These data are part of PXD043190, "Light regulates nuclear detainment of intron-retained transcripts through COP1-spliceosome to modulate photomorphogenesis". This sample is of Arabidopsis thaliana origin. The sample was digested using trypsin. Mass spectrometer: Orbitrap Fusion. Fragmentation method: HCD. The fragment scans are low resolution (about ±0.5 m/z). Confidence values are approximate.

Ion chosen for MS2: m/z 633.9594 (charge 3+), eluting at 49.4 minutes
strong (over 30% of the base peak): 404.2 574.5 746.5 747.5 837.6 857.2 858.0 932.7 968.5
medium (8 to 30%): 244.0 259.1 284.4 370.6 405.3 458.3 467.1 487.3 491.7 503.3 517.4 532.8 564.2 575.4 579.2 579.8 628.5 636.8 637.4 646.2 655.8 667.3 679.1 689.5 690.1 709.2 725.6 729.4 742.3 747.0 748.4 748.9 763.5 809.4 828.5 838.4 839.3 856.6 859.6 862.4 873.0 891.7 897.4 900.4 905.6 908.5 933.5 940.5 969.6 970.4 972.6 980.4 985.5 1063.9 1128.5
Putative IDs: {"TSTDRFEMWGDGLQTR": "99%"}
Intensity explained: 44%; Protein: GDP-mannose 3,5-epimerase (At5g28840, Q93VR3); Protein positions: 228-243; Order not shown by the fragments: T3-E7, Q14-R16
Peak identities: 404.2 (y3) | 467.1 (y8^2+) | 517.4 (y4) | 574.5 (y5) | 575.4 (y5 isotope) | 689.5 (y6) | 746.5 (y7) | 809.4 (a7) | 837.6 (b7) | 856.6 (y14^2+) | 900.4 (y15^2+) | 932.7 (y8) | 933.5 (y8 isotope) | 968.5 (b8) | 969.6 (b8 isotope)